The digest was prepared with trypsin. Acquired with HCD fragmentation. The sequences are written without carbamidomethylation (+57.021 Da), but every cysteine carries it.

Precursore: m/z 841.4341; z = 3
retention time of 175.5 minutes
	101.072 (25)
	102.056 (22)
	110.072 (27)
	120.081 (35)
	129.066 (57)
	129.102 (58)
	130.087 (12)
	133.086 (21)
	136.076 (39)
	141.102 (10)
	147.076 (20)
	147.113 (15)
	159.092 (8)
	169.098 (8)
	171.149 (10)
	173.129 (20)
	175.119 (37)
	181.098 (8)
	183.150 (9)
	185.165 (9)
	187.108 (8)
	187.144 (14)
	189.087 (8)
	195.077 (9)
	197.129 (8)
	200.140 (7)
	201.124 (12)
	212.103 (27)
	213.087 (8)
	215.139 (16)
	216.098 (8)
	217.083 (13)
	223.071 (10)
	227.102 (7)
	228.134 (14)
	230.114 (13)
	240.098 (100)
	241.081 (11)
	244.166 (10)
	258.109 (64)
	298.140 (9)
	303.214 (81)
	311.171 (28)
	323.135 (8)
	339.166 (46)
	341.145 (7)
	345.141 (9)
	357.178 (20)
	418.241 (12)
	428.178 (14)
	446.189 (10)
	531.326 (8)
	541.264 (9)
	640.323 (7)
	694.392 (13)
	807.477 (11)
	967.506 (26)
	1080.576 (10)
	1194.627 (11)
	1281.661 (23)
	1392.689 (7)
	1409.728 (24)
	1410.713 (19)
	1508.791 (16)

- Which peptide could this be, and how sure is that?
  EQVVSEQTLVQSNICLYIDKR [99%]

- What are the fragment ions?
  - 175.119: y1
- 303.214: y2
- 418.241: y3
- 531.326: y4
- 694.392: y5
- 807.477: y6
- 967.506: y7
- 1080.576: y8
- 1194.627: y9
- 1281.661: y10
- 1409.728: y11
- 1508.791: y12
- 258.109: b2
- 357.178: b3
- 1392.689: y11-NH3
- 240.098: b2-H2O
- 241.081: b2-NH3
- 339.166: b3-H2O
- 102.056: a1
- 230.114: a2
- 169.098: internal-VS-H2O
- 187.108: internal-VS
- 187.144: internal-TL-CO
- 189.087: internal-SE-CO
- 197.129: internal-TL-H2O
- 200.140: internal-QV-CO
- 215.139: internal-TL
- 216.098: internal-QS
- 217.083: internal-SE
- 228.134: internal-QV
- 345.141: internal-SEQ
- 446.189: internal-SEQT
- 101.072: imm(Q)
- 136.076: imm(Y)